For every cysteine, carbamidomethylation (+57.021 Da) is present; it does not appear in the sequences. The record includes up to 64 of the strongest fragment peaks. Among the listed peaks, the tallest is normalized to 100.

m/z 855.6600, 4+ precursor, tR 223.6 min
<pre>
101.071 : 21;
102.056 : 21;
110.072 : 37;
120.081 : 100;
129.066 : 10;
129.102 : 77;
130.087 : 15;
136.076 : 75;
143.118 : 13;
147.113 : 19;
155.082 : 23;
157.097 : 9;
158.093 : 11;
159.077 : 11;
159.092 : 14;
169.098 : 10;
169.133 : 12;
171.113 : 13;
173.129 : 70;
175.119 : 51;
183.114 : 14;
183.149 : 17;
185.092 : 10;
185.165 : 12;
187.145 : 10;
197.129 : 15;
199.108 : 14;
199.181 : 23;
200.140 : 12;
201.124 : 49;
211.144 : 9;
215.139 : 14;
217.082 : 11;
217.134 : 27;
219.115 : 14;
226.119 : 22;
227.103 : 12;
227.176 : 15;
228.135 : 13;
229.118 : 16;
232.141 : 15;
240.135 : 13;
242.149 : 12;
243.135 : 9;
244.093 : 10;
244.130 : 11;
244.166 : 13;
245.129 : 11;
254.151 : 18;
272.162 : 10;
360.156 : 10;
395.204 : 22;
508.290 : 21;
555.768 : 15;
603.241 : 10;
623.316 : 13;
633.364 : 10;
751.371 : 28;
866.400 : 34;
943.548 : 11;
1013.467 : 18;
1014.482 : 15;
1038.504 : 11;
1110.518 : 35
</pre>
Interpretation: KDLYLASVFHATAFELDTDGNPFDQDIYGR selected as M+1
How sure: uncertain, 60%
Not ruled out: KDLYLASVFHATAFELDTDGN(deam)PFDQDIYGR [outside chance, 25%]
A deamidated peptide is hard to tell from a heavier isotope of the unmodified one.
From protein: Serpin H1 (SERPINH1, P50454) | Protein's organism: Homo sapiens | Precursor neutral mass: 3418.611 Da (M+1 peak)
Peak assignments (top candidate):
101.071	imm. Q
102.056	imm. E
110.072	imm. H
120.081	imm. F
136.076	imm. Y
158.093	y1-NH3
159.077	AS internal
175.119	y1
201.124	DL-CO internal
215.139	EL-CO internal
217.082	DT internal
217.134	PF-CO internal
219.115	AF internal
226.119	b2-H2O
227.103	b2-NH3
229.118	DL internal
232.141	y2
243.135	EL internal
244.093	DQ internal
244.130	b2
245.129	PF internal
254.151	LAS-H2O internal
272.162	LAS internal
360.156	PFD internal
395.204	y3
508.290	y4
555.768	y9 2+
603.241	PFDQD internal
623.316	y5
633.364	b5
751.371	y6
866.400	y7
1013.467	y8
1110.518	y9

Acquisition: Taxon: Homo sapiens. The protease used was trypsin. Ions fragmented via HCD.